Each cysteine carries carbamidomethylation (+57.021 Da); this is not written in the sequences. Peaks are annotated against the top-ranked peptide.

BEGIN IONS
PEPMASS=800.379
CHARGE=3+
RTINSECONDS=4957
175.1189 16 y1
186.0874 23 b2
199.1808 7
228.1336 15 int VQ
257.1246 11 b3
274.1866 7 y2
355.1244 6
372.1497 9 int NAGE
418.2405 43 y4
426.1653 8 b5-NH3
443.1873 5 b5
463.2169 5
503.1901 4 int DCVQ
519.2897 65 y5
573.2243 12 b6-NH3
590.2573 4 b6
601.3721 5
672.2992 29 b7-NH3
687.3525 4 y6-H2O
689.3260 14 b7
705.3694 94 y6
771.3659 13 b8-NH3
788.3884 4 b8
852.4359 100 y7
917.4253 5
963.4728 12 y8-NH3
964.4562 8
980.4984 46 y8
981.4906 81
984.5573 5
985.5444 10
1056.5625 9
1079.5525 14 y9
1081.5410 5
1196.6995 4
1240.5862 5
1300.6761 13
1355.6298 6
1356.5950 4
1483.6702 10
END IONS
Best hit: ANAGEFVVQGADCVQFWTGSVR as its M+1 isotope
Assignment confidence: 0.80
Competing matches: ANAGEFVVQ(deam)GADCVQFWTGSVR - 0.05
Either deamidation, or the instrument picked a heavier isotope.
From protein: Uncharacterized protein (SMACR_05066, A0A8S8ZZA4)

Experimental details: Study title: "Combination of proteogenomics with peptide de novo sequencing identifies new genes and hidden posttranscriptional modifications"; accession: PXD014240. The sample derives from Sordaria macrospora. The sample: strain: R19027 (wild type); genotype: wild type; genome: PRJNA391581; material: mycelium; time: 7 days; medium: BMM liquid medium; method: trypsin digestion, pH 8. Proteins were cut into peptides with trypsin.